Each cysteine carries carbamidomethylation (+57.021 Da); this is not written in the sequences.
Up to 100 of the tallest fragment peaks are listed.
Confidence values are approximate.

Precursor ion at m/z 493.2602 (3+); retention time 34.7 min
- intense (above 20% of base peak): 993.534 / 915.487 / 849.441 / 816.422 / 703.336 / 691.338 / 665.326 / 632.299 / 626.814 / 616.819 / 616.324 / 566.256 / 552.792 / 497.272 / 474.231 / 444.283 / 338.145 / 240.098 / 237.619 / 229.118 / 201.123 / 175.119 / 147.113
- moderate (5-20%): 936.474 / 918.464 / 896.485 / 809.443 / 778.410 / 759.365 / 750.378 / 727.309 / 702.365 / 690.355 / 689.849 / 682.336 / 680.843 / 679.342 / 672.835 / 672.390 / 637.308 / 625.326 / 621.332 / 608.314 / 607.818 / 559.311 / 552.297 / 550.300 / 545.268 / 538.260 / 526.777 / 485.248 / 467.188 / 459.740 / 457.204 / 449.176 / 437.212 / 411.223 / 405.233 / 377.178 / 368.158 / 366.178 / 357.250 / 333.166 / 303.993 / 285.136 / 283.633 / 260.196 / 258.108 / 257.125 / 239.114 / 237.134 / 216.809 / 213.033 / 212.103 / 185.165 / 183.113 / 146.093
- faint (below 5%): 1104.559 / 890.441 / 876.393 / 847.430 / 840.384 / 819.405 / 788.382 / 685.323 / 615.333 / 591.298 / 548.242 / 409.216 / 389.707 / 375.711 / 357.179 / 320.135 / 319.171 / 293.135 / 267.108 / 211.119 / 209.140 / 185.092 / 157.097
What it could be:
1. VEQQPSHLDSPLK (99%)
Modifications: none
Theoretical neutral mass: 1476.7573 Da
Precursor error: +1.0 ppm
Share of listed intensity explained: 34%
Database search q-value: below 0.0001
Protein's organism: Bos taurus
Observed mass: 1476.759 Da
Residues the ladder does not order: none
Identified fragments: 147.113 is y1 | 260.196 is y2 | 357.250 is y3 | 444.283 is y4 | 559.311 is y5 | 672.390 is y6 | 809.443 is y7 | 405.233 is y7²⁺ | 896.485 is y8 | 993.534 is y9 | 497.272 is y9²⁺ | 625.326 is y11²⁺ | 689.849 is y12²⁺ | 229.118 is b2 | 357.179 is b3 | 1104.559 is y10-NH3 | 552.297 is y10-H2O²⁺ | 552.792 is y10-NH3²⁺ | 616.324 is y11-H2O²⁺ | 616.819 is y11-NH3²⁺ | 680.843 is y12-H2O²⁺ | 788.382 is b7-H2O | 201.123 is a2 | 366.178 is int(HLD) | 690.355 is y12²⁺ isotope

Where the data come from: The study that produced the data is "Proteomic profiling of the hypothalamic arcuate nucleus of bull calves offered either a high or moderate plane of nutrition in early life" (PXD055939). The sample analysed here came from Bos taurus. Conditions of this sample: material: hypothalamic arcuate nucleus. Digestion was done with trypsin. Acquisition: HCD on Q Exactive HF.